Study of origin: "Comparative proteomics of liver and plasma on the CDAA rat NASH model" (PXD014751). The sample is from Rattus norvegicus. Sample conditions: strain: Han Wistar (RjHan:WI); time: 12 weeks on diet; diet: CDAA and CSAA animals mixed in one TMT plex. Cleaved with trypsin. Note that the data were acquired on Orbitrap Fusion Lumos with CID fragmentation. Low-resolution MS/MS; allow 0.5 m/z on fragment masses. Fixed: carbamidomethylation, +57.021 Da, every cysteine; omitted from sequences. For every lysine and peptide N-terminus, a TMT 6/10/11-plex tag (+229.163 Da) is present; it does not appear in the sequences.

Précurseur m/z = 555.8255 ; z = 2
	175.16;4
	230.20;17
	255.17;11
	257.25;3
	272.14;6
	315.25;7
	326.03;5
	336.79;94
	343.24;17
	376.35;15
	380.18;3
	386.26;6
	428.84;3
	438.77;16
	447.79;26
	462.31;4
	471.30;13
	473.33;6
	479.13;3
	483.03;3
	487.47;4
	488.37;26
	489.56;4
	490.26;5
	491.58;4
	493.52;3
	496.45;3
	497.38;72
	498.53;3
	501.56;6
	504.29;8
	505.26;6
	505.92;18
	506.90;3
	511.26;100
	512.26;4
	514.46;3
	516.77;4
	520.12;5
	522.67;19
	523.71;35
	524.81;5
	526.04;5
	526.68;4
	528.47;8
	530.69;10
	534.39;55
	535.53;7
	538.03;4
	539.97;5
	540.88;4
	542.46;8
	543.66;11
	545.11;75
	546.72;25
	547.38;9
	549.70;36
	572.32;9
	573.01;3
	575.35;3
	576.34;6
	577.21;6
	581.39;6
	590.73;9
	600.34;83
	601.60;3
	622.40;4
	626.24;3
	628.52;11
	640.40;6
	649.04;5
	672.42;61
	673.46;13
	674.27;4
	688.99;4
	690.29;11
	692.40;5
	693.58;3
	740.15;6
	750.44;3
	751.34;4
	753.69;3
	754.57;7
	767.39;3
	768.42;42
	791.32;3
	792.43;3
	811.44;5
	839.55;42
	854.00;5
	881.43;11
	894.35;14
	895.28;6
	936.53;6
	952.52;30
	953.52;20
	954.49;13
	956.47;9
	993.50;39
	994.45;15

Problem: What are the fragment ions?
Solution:
  175.16 y1 +R
  272.14 y2 +P
  511.26 y5 +PAA
  640.40 y6 +E
  768.42 y7 +Q
  471.30 b2 +LQ
  600.34 b3 +E
  839.55 b6 +PAA
  936.53 b7 +P
  255.17 y2-NH3
  622.40 y6-H2O
  315.25 a1
  572.32 a3
  811.44 a6
  343.24 y3 or b1
  546.72 precursor-H2O 2+
  512.26 y5 isotope

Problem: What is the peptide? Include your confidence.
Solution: LQEPAAPR
Estimated confidence: secure
Other possibilities: nothing close